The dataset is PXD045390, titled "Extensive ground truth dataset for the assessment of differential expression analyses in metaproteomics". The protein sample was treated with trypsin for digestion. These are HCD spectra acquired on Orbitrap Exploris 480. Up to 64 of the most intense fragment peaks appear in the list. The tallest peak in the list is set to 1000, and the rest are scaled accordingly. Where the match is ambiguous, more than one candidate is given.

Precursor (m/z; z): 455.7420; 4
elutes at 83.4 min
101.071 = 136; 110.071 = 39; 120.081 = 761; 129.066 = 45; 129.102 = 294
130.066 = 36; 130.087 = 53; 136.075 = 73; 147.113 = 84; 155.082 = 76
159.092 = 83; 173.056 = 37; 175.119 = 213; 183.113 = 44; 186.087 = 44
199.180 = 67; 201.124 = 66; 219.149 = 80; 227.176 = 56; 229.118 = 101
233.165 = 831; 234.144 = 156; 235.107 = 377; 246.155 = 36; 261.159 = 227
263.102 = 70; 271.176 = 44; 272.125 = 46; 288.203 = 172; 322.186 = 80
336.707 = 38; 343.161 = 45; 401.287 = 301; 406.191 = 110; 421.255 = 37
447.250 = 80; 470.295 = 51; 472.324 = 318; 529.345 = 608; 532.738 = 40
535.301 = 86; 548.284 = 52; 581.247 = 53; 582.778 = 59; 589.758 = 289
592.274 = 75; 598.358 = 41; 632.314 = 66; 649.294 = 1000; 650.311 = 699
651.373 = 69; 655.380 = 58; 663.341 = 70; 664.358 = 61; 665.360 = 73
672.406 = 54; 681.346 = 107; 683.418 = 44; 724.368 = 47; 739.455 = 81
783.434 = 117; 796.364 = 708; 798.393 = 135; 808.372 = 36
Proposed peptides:
1. KLLDQGQAGDNIGALIR with a potassium ion in place of a proton (+37.956 Da); the site is not settled, probability 90%
Peak annotations:
immonium Q: 101.071
y1+: 175.119
y2-NH3+: 271.176
y2+: 288.203
y3+: 401.287
b9-H2O++: 447.250
b4+: 470.295
y4+: 472.324
y5+: 529.345
b10++: 532.738
b11-NH3++: 581.247
b11++: 589.758
b5+: 598.358
b6+: 655.380
b7+: 783.434